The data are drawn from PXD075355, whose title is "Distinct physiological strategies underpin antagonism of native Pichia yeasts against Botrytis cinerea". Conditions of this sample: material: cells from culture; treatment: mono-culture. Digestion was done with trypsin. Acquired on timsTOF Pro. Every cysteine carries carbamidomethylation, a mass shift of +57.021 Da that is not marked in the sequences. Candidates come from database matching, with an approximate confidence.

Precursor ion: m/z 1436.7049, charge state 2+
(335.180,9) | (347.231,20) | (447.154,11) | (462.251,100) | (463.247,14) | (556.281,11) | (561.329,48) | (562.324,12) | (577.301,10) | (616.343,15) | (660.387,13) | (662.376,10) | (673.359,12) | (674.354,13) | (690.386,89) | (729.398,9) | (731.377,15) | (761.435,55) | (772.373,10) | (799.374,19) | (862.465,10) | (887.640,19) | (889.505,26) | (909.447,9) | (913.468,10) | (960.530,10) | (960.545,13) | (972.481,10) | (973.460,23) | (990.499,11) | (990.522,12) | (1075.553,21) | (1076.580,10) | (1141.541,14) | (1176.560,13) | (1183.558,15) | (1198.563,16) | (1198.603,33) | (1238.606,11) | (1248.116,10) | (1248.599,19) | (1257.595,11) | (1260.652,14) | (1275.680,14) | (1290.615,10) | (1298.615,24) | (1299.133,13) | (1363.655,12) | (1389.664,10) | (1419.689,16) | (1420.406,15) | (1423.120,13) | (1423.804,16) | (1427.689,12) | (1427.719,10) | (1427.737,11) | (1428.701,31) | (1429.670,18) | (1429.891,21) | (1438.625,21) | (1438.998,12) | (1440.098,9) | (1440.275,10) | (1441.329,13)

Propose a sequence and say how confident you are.
1) IYTVNVGNEWVNSGTYDAQTVVDTVK (confidence 99%)

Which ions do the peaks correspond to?
347.231 -> y3+, 462.251 -> y4+, 561.329 -> y5+, 660.387 -> y6+, 761.435 -> y7+, 889.505 -> y8+, 960.530 -> y9+, 1075.553 -> y10+, 1238.606 -> y11+, 799.374 -> y15++, 1141.541 -> y21++, 1198.563 -> y22++, 1248.116 -> y23++, 1298.615 -> y24++, 690.386 -> b6+, 990.499 -> b9+, 1176.560 -> b10+, 1389.664 -> b12+, 673.359 -> b6-NH3+, 729.398 -> b7-H2O+, 972.481 -> b9-H2O+, 973.460 -> b9-NH3+, 1257.595 -> b11-H2O+, 1427.689 -> p-H2O++

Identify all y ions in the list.
y3, y4, y5, y6, y7, y8, y9, y10, y11, y15, y21, y22, y23 and y24.